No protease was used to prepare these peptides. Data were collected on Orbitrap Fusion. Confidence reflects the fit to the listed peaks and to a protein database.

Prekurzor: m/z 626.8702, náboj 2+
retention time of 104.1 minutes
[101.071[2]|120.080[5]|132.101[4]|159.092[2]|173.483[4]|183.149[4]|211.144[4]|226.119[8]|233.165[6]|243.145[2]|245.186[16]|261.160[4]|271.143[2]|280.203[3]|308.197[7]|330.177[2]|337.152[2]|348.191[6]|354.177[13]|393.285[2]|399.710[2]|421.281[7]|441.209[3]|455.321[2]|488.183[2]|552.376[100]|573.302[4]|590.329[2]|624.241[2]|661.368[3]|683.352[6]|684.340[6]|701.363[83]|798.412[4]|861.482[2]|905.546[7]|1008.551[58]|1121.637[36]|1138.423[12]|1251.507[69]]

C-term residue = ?
Leucine or isoleucine (L/I)

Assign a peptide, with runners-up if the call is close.
1) FLSPQQPPLLL - 99%

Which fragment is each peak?
132.101,y1
245.186,y2
455.321,y4
552.376,y5
905.546,y8
261.160,b2
348.191,b3
573.302,b5
701.363,b6
798.412,b7
1008.551,b9
1121.637,b10
330.177,b3-H2O
683.352,b6-H2O
684.340,b6-NH3
233.165,a2
183.149,internal PL-CO
211.144,internal PL
226.119,internal PQ
308.197,internal PPL
354.177,internal PQQ
421.281,internal PPLL
441.209,internal SPQQ
661.368,internal PQQPPL
101.071,immonium Q
120.080,immonium F

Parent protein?
Cyclin-dependent kinase 13 (CDK13, Q14004), residues 31 to 41.

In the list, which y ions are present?
y1, y2, y4, y5 and y8.